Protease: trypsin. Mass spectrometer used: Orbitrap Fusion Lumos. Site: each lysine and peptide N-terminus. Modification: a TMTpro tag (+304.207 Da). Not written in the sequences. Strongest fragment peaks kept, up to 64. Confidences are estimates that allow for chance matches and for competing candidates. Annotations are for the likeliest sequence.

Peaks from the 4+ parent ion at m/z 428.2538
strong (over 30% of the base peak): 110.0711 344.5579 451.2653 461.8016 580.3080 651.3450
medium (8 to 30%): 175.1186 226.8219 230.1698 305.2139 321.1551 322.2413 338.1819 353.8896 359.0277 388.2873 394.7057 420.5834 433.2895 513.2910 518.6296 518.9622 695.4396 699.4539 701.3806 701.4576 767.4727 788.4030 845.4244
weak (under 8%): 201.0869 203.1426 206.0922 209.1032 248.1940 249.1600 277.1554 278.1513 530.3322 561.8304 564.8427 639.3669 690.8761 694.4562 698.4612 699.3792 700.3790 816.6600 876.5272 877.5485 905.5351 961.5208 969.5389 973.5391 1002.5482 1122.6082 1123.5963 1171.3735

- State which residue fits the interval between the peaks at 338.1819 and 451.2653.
  The gap amounts to 113.0834; the matching residue is leucine or isoleucine (L/I) at residue mass 113.0841.

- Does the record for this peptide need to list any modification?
  No, nothing to report.

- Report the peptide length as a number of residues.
  It contains 9 residues.

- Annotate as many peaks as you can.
  175.1186 y(1); 338.1819 y(2); 451.2653 y(3); 580.3080 y(4); 651.3450 y(5); 788.4030 y(6); 394.7057 y(6)(2+); 845.4244 y(7); 639.3669 y(8)(2+); 433.2895 b(2)(2+); 461.8016 b(3)(2+); 530.3322 b(4)(2+); 353.8896 b(4)(3+); 420.5834 b(6)(3+); 321.1551 y(2)-17; 201.0869 internal AE; 209.1032 internal HA; 249.1600 internal LY-28; 277.1554 internal LY; 110.0711 imm(H); 305.2139 tag ion

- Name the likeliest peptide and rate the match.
  QKGHAELYR
Probability correct: 0.99

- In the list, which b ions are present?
  b2, b3, b4 and b6.

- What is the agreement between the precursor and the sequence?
  Calc. m/z 428.2540, error -0.5 ppm.

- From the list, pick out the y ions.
  y1, y2, y3, y4, y5, y6, y7 and y8.

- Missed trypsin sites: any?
  After K2; 1 in total.